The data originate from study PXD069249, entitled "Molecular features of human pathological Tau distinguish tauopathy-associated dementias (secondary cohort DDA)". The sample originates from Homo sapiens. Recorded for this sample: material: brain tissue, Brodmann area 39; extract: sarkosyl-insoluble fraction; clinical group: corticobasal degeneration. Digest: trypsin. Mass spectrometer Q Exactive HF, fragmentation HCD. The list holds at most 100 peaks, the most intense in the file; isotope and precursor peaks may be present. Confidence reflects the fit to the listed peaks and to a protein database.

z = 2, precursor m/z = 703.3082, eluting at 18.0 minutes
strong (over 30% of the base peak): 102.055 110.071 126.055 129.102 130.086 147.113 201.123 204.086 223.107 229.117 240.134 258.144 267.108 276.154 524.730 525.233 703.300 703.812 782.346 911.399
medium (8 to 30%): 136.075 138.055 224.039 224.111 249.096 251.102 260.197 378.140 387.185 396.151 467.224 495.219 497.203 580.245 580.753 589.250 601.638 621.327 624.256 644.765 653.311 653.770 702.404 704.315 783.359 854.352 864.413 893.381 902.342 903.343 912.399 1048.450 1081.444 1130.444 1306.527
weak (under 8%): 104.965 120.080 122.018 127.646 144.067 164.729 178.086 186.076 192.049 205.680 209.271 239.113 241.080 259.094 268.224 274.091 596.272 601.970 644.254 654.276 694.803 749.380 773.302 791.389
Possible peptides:
1. VEEHEETFEEK, 0.99
PTMs: none; Calculated monoisotopic mass: 1404.6045 Da; Mass error: -1.9 ppm; Share of listed intensity explained: 65%; Cleavages seen: 9 of 10; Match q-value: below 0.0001; Neutral mass: 1404.602 Da; Stretches of unproven order: F8-E9
Ions assigned: p++ at 703.300, y1-H2O at 129.102, y8++ at 524.730, y1 at 147.113, y2-H2O at 258.144, imm. H at 110.071, y2 at 276.154, b2 at 229.117, a2 at 201.123, y1-NH3 at 130.086, y7 at 911.399, y8++ M+1 at 525.233, int(EH) at 267.108, y6 at 782.346, imm. E at 102.055, y9++ at 589.250, b4 at 495.219, int(EH-H2O) at 249.096, b5 at 624.256, y9-H2O++ at 580.245, y8 at 1048.450, y10-H2O++ at 644.765, int(EEH) at 396.151, b9 at 1130.444, a4 at 467.224, b7 at 854.352, y3-H2O at 387.185, y10++ at 653.770, y7-H2O at 893.381, y7 M+1 at 912.399, int(EEH-H2O) at 378.140, y5 at 653.311, y10 at 1306.527, imm. F at 120.080, p-NH3++ at 694.803, y10++ M+1 at 654.276, int(EH-CO) at 239.113